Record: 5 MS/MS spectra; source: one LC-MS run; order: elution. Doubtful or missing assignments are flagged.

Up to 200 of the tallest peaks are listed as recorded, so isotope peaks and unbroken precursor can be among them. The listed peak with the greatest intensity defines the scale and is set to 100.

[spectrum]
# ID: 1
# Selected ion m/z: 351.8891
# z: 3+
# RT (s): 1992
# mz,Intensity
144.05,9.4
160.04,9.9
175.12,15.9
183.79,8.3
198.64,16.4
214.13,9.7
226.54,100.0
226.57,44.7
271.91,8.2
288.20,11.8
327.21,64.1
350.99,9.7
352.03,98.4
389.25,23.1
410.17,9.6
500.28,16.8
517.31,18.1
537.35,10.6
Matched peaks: 327.21 b3, 389.25 y3, 517.31 y4, 500.28 y4-NH3, 175.12 y1, 288.20 y2, 537.35 b5, 214.13 b2
Best candidate: GRLPLQTLR (secure)
Share of listed intensity explained: 35% | Bonds covered: 6 of 8 | Measured neutral mass: 1052.645 Da | Order taken from the database: G1-R2, P4-L5

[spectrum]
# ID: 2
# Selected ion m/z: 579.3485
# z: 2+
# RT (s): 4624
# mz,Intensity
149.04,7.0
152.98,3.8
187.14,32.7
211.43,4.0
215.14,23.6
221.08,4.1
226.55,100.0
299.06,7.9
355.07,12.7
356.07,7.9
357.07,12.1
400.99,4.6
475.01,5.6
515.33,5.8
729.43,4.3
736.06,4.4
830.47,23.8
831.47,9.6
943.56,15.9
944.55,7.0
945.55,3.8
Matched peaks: 187.14 a2, 830.47 y7, 215.14 b2, 943.56 y8, 831.47 y7 iso1, 515.33 y4
Best candidate: TLITVDLLNR (probable)
Share of listed intensity explained: 37% | Bonds covered: 3 of 9 | Measured neutral mass: 1156.682 Da | Order taken from the database: T1-L2, T4-D6, L7-R10

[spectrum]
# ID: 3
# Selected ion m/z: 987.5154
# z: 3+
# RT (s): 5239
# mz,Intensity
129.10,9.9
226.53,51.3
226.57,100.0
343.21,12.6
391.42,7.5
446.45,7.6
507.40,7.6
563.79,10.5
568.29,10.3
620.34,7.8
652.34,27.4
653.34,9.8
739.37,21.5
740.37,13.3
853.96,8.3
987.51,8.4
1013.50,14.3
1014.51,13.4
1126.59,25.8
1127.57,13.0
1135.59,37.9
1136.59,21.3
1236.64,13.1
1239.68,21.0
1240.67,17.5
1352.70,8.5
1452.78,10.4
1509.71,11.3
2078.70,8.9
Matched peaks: 1135.59 y11, 652.34 y6, 1126.59 b10, 739.37 y7, 1136.59 y11 iso1, 1239.68 b11, 1013.50 b9, 1014.51 b9 iso1, 740.37 y7 iso1, 1236.64 y12, 343.21 y3, 1509.71 y15, 563.79 b10^2, 568.29 y11^2, 653.34 y6 iso1, 987.51 precursor^3, 853.96 b16-H2O^2, 620.34 b11^2
Best candidate: IGMKPEEIDLIIVGTDTPEAVSPPDAPR (probable)
Share of listed intensity explained: 54% | Bonds covered: 9 of 27 | Measured neutral mass: 2959.524 Da | Order taken from the database: I1-D9, I12-V13, G14-D16, P18-V21, P23-D25, A26-R28

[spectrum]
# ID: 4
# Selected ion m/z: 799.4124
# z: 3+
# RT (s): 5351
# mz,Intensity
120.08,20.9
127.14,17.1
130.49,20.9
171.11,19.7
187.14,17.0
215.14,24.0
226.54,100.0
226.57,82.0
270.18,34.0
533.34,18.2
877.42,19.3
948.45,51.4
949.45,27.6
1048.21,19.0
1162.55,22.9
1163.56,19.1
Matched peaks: 948.45 y8, 270.18 b3, 949.45 y8 iso1, 1162.55 y10, 120.08 F immonium, 171.11 b2, 877.42 y7, 1163.56 y10 iso1
Best candidate: VAVLVSSGM[Oxidation]GGFLTLAEQNEVMK (uncertain)
Measured neutral mass: 2395.215 Da

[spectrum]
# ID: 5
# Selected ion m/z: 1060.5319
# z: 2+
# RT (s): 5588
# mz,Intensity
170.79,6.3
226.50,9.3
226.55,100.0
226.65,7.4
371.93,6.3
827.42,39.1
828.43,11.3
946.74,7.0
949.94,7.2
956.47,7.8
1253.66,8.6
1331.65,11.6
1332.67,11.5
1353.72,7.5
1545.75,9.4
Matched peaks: 827.42 y7, 1331.65 y11, 1545.75 y13, 956.47 y8
Best candidate: VYAAGLDVFEVEPPTDELR (uncertain)
Measured neutral mass: 2119.049 Da

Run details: Sample details: organism: Fervidobacterium sp; strain: DSM 21710; genome: CP126500. The digest was prepared with trypsin. Recorded on Orbitrap Exploris 480.